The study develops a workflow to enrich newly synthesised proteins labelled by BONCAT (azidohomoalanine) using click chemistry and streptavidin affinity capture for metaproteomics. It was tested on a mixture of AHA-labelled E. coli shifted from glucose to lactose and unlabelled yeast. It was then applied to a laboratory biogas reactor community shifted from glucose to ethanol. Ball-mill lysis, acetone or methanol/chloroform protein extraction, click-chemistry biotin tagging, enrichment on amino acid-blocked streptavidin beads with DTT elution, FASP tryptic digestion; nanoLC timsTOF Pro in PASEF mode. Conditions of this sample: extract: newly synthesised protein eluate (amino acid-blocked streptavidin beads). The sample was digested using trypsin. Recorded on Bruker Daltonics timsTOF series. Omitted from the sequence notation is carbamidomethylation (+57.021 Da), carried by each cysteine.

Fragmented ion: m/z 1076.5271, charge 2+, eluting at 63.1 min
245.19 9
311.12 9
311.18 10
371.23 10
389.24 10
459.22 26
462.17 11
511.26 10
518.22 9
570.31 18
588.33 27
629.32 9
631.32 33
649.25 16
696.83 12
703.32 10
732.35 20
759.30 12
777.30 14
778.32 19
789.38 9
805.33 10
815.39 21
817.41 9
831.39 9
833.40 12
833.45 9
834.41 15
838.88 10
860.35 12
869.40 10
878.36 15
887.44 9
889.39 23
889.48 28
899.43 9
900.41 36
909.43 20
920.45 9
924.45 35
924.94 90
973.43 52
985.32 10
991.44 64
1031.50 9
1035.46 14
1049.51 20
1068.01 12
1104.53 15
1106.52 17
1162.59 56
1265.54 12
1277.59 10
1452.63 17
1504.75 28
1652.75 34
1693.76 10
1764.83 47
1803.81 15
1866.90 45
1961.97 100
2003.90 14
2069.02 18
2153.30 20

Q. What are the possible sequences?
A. LM(ox)EQITTSDELIDFLTLPG [0.90]

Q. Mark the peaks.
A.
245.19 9 n/a
311.12 9 n/a
311.18 10 n/a
371.23 10 n/a
389.24 10 n/a
459.22 26 n/a
462.17 11 n/a
511.26 10 n/a
518.22 9 b4
570.31 18 n/a
588.33 27 n/a
629.32 9 n/a
631.32 33 b5
649.25 16 n/a
696.83 12 n/a
703.32 10 n/a
732.35 20 b6
759.30 12 n/a
777.30 14 n/a
778.32 19 n/a
789.38 9 n/a
805.33 10 n/a
815.39 21 b7-H2O
817.41 9 n/a
831.39 9 n/a
833.40 12 b7
833.45 9 n/a
834.41 15 n/a
838.88 10 n/a
860.35 12 n/a
869.40 10 n/a
878.36 15 n/a
887.44 9 n/a
889.39 23 n/a
889.48 28 n/a
899.43 9 n/a
900.41 36 n/a
909.43 20 n/a
920.45 9 b8
924.45 35 n/a
924.94 90 n/a
973.43 52 n/a
985.32 10 n/a
991.44 64 n/a
1031.50 9 n/a
1035.46 14 b9
1049.51 20 n/a
1068.01 12 parent-NH3(2+)
1104.53 15 n/a
1106.52 17 n/a
1162.59 56 n/a
1265.54 12 n/a
1277.59 10 b11
1452.63 17 n/a
1504.75 28 n/a
1652.75 34 b14
1693.76 10 n/a
1764.83 47 n/a
1803.81 15 n/a
1866.90 45 b16
1961.97 100 b17-H2O
2003.90 14 n/a
2069.02 18 n/a
2153.30 20 n/a